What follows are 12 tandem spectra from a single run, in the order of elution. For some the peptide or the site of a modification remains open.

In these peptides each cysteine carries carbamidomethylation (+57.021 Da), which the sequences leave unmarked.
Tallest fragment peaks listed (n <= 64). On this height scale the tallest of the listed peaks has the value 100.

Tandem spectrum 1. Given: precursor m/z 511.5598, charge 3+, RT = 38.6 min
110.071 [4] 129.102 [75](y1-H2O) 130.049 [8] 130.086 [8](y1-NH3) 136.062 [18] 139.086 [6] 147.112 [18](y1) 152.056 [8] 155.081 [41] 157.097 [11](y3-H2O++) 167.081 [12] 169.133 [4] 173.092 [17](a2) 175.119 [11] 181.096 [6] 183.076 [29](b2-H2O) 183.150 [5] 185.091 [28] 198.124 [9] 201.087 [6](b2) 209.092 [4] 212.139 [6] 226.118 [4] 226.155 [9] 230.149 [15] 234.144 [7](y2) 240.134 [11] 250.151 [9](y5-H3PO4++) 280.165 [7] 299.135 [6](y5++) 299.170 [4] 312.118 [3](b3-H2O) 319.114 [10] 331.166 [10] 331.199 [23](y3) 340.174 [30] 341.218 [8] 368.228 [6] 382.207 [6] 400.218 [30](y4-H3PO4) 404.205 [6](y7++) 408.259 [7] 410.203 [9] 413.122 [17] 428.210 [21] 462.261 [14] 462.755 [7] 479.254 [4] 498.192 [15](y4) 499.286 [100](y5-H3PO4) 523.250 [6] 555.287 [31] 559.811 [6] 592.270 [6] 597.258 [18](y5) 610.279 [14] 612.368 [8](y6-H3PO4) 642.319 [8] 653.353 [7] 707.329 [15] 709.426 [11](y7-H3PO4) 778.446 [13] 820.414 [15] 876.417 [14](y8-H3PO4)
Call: EAETKS[+79.9663]PLVS[+79.9663]PSK (very likely, 95%)
Mods: phosphorylation on S6 and phosphorylation on S10; Calculated mass: 1531.6572 Da; Error: +0.2 ppm; Order not fixed by the main ion series: E1-A2, E3-S6, P7-L8

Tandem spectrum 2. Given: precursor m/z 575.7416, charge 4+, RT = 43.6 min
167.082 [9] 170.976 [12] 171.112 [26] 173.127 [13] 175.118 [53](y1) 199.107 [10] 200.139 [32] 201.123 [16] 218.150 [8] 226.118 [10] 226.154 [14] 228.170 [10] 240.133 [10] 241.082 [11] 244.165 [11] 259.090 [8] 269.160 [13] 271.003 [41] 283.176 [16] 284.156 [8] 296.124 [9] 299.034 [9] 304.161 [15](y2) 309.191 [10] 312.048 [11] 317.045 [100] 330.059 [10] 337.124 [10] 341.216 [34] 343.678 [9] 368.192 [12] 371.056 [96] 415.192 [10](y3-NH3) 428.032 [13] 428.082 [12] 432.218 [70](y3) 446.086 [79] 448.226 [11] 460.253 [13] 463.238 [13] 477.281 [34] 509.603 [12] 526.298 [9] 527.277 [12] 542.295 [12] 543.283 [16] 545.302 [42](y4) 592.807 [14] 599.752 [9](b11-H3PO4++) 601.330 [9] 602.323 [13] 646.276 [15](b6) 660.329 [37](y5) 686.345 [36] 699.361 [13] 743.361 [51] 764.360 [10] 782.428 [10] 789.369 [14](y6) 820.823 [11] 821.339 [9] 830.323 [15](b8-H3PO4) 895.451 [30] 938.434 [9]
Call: TDRGTDDS[+79.9663]PRDSQEDLQER (very likely, 90%)
Mods: phosphorylation on S8; Calculated mass: 2298.9350 Da; Error: +1.0 ppm; Order not fixed by the main ion series: T1-D6, D7-Q13

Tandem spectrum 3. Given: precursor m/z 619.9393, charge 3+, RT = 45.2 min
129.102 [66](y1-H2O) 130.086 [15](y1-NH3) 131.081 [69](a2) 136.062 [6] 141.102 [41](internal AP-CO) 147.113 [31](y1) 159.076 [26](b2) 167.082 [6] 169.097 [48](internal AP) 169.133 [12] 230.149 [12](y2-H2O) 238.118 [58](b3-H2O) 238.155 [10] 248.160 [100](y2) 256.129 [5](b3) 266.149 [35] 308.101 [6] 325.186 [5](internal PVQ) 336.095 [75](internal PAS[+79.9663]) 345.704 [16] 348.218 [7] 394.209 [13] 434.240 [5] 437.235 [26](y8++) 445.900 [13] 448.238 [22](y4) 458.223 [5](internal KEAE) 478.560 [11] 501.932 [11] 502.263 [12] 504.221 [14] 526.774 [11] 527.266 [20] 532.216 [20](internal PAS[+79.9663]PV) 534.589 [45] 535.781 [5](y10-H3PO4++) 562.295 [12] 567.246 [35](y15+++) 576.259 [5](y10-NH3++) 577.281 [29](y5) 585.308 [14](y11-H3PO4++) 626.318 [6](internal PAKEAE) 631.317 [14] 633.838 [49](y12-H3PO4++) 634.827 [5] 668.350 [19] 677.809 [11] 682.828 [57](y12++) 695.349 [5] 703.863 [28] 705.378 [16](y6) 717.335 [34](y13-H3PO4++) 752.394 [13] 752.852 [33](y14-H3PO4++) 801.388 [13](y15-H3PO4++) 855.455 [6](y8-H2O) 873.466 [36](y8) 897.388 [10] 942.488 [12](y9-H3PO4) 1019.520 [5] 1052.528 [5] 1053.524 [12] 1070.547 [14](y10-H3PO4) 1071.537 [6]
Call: SAPAS[+79.9663]PVQS[+79.9663]PAKEAETK (near certain, 99%)
Mods: phosphorylation on S5 and phosphorylation on S9; Calculated mass: 1856.7958 Da; Error: +0.1 ppm; Order not fixed by the main ion series: S1-A2, A4-S5, P6-S9, P10-A11, A14-E15

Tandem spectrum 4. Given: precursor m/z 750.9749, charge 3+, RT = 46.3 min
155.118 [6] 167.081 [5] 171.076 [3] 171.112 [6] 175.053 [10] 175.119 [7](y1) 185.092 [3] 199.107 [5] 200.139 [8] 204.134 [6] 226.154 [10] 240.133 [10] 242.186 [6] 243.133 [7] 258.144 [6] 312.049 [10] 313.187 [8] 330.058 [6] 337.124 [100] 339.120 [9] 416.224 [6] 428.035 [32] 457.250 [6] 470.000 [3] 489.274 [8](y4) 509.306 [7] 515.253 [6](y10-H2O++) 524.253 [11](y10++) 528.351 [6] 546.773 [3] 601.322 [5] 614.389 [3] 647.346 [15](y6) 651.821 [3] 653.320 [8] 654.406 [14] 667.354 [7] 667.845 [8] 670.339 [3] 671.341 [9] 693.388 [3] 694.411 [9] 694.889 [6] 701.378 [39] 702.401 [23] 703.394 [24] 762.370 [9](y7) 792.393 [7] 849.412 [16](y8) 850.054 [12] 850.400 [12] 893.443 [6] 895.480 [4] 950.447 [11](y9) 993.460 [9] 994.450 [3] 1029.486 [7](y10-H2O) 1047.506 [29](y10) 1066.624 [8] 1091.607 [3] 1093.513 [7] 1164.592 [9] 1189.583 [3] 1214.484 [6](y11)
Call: MSPM[+15.9949]GTASGSNS[+79.9663]PTSDSASVQR (long shot, 35%); alternatively M[+15.9949]SPMGTASGSNS[+79.9663]PTSDSASVQR (long shot, 30%); alternatively M[+15.9949]S[+79.9663]PMGTASGSNSPTSDSASVQR (long shot, 15%)
The doubt is over which residue is modified.

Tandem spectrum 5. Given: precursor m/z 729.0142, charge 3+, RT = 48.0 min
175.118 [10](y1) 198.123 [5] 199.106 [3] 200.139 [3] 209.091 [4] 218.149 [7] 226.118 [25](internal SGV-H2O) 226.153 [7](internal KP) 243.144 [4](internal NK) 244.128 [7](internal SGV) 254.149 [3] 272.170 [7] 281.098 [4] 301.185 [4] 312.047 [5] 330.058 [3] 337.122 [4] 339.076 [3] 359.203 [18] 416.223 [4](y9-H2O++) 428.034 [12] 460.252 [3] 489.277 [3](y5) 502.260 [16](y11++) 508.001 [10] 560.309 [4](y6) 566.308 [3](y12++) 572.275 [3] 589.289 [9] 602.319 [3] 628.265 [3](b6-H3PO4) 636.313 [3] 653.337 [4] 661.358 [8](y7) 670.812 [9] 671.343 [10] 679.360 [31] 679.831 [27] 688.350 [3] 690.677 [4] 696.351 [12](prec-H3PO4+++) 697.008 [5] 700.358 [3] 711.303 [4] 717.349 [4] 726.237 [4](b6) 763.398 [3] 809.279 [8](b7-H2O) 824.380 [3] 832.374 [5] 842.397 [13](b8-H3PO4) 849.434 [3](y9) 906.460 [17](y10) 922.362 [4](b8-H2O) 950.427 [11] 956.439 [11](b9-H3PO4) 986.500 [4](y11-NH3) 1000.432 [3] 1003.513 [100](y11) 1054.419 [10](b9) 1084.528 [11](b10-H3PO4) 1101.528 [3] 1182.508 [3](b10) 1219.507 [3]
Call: RAS[+79.9663]SEDTLNKPGSTTASGVAR (toss-up, 50%); alternatively RASS[+79.9663]EDTLNKPGSTTASGVAR (toss-up, 50%)
The doubt is over which residue is modified.

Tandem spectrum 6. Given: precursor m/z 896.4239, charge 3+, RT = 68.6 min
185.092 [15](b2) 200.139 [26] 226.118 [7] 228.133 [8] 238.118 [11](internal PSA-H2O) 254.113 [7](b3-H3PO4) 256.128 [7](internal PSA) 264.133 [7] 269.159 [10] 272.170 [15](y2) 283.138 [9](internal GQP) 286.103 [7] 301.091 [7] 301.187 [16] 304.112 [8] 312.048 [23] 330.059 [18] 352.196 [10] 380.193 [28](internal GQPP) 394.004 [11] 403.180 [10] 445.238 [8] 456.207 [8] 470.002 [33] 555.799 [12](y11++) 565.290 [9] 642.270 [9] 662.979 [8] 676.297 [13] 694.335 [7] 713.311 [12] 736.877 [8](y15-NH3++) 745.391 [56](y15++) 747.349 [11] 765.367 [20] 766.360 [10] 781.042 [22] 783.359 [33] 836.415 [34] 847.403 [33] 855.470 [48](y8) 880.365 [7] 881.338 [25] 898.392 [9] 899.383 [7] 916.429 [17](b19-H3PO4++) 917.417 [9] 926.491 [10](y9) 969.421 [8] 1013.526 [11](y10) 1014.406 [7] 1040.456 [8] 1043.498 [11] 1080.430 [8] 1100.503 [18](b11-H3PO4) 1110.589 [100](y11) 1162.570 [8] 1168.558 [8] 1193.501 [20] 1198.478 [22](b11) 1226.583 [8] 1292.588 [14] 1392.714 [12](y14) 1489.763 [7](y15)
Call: SPS[+79.9663]PPTQHTGQPPGQPSAPSQLSAPR (likely, 65%); alternatively SPSPPTQHT[+79.9663]GQPPGQPSAPSQLSAPR (long shot, 10%); alternatively S[+79.9663]PSPPTQHTGQPPGQPSAPSQLSAPR (long shot, 5%); alternatively SPSPPT[+79.9663]QHTGQPPGQPSAPSQLSAPR (long shot, 5%)
The doubt is over which residue is modified.

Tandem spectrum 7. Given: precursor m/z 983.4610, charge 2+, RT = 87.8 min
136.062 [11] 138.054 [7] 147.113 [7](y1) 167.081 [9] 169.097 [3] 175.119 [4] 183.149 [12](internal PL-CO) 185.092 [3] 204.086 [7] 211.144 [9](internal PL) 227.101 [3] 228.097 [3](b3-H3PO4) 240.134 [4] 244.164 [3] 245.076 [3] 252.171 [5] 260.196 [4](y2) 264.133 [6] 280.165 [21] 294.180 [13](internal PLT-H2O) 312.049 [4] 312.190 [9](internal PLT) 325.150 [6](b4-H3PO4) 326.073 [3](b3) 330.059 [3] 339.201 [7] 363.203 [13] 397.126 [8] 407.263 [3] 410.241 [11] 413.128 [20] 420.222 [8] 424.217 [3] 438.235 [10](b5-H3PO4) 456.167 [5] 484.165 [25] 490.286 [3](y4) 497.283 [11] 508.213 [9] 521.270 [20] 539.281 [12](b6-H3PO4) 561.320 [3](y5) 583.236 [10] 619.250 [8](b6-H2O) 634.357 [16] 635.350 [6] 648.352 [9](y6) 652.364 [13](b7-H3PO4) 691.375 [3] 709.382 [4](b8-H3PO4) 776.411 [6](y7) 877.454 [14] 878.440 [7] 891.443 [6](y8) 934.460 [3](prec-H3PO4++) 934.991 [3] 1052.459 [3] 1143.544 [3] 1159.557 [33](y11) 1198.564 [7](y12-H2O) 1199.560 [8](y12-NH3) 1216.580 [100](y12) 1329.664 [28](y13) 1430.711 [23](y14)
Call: TGS[+79.9663]PLTIGPGNDQSATEIK (very likely, 90%); alternatively T[+79.9663]GSPLTIGPGNDQSATEIK (long shot, 10%)
The doubt is over which residue is modified.
Mods: phosphorylation on S3; Calculated mass: 1964.9092 Da; Error: -0.9 ppm; Order not fixed by the main ion series: T1-S3, P4-L5, P9-N11, T16-E17

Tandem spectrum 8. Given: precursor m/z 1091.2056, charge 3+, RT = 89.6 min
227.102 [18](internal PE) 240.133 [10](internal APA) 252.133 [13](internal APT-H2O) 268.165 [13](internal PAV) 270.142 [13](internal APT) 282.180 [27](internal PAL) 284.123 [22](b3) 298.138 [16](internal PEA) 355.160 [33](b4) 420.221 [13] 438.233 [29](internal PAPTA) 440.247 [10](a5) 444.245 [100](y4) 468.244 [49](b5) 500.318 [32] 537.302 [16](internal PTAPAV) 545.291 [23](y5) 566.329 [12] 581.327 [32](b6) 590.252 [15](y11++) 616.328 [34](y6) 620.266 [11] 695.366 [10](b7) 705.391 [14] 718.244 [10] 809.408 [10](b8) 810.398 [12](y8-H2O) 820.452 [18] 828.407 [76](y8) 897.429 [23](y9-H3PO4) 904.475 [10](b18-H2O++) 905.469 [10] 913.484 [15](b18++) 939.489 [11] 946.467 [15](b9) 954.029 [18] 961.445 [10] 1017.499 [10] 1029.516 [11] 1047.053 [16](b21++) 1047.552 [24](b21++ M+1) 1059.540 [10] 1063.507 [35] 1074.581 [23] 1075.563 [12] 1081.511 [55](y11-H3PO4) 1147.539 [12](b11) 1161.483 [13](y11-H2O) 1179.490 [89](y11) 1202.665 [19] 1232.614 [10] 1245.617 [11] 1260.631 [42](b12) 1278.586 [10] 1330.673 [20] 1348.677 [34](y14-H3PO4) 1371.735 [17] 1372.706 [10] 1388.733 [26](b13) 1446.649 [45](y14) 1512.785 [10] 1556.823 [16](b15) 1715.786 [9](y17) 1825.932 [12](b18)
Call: ADPALLNNHSNLKPAPTAPAVPSS[+79.9663]PDATPEAK (near certain, 98%)
Mods: phosphorylation on S24; Calculated mass: 3270.5922 Da; Error: +0.9 ppm; Order not fixed by the main ion series: A1-P3, S10-N11, P14-A15, P16-A18, P19-V21, P22-S24, P25-D26, P29-K32

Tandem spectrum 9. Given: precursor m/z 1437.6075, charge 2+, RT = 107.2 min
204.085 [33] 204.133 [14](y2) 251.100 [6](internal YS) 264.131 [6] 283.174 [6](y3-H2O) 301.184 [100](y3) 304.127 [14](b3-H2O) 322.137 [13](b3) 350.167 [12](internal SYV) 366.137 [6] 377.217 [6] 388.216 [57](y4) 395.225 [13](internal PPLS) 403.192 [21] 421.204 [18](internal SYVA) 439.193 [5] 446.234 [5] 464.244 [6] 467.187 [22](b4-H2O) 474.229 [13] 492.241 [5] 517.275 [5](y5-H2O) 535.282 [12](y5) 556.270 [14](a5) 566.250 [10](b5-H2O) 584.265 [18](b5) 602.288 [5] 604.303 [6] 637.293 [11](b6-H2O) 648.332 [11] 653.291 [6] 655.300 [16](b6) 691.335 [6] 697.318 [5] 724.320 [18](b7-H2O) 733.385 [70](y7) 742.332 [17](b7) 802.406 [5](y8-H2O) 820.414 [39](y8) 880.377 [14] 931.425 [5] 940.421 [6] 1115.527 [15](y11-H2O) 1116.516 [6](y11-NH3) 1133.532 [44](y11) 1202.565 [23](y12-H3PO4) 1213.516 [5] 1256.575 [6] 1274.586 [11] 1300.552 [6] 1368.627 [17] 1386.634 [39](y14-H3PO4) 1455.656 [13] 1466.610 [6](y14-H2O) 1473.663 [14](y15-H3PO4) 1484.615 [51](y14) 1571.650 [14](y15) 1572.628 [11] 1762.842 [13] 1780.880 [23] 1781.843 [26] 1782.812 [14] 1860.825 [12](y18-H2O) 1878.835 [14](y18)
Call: AYSYVASSS[+79.9663]PPLSPSS[+79.9663]PSESPTFSPGK (likely, 80%); alternatively AYSYVASS[+79.9663]SPPLSPSS[+79.9663]PSESPTFSPGK (long shot, 15%)
The doubt is over which residue is modified.

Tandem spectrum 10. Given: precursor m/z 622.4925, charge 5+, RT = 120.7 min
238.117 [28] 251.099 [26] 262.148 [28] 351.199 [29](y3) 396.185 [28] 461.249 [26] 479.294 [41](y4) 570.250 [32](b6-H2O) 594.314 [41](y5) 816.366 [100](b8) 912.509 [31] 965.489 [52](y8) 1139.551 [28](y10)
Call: TEATQGLDYVPSAGTIS[+79.9663]PTSSLEEDKGFK (long shot, 35%); alternatively TEATQGLDYVPS[+79.9663]AGTISPTSSLEEDKGFK (long shot, 10%); alternatively TEATQGLDYVPSAGT[+79.9663]ISPTSSLEEDKGFK (long shot, 5%)
The doubt is over which residue is modified.

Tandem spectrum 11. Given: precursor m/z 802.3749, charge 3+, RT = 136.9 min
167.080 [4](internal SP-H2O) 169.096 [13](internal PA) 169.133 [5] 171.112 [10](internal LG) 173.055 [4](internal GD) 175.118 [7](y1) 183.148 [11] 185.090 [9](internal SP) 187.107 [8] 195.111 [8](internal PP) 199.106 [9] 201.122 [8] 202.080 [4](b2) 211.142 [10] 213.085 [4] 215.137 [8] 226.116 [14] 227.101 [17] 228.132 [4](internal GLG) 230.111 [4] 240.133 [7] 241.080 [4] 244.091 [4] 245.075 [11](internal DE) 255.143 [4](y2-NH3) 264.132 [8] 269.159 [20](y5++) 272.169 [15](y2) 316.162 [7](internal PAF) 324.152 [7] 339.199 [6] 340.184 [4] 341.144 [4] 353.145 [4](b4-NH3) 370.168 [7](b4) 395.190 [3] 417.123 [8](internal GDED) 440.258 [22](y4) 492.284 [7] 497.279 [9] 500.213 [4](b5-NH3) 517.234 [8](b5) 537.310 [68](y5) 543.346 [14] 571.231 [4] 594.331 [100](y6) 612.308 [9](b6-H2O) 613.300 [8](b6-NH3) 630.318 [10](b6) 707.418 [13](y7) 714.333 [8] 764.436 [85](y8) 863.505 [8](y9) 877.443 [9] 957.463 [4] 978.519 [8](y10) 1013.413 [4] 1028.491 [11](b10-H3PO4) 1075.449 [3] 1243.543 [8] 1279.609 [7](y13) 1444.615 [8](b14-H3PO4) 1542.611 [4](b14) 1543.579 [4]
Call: NSPAFLS[+79.9663]TDLGDEDVGLGPPAPR (toss-up, 55%); alternatively NSPAFLST[+79.9663]DLGDEDVGLGPPAPR (toss-up, 45%)
The doubt is over which residue is modified.

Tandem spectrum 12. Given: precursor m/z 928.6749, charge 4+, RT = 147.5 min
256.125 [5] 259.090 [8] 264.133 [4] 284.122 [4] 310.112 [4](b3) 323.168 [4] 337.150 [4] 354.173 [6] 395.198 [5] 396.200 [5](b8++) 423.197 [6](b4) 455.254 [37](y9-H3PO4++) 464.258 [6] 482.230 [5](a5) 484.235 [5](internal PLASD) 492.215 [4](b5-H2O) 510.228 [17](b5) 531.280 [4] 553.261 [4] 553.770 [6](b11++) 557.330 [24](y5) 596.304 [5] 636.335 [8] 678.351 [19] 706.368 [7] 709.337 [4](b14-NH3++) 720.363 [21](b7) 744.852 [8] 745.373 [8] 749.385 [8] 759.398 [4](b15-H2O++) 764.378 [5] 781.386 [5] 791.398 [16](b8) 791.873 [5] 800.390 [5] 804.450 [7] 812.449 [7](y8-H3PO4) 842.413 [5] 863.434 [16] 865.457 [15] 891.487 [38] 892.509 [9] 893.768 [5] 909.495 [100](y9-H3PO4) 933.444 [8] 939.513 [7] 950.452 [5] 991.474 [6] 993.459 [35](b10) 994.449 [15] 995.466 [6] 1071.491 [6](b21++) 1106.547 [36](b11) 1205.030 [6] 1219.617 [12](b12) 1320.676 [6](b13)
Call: GHDLSPLASDILTNTSGSMDEGDDYLPATT[+79.9663]PALEK (likely, 70%); alternatively GHDLSPLASDILTNTSGSMDEGDDYLPAT[+79.9663]TPALEK (long shot, 20%)
The doubt is over which residue is modified.

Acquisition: Species listed for the study: Macaca mulatta and Rattus norvegicus. The sample: material: dorsolateral prefrontal cortex; time: 7 years of age; age group: young; extract: heat-stable fraction, TiO2 phosphopeptide enrichment. Proteolysis: trypsin. The instrument was Q Exactive.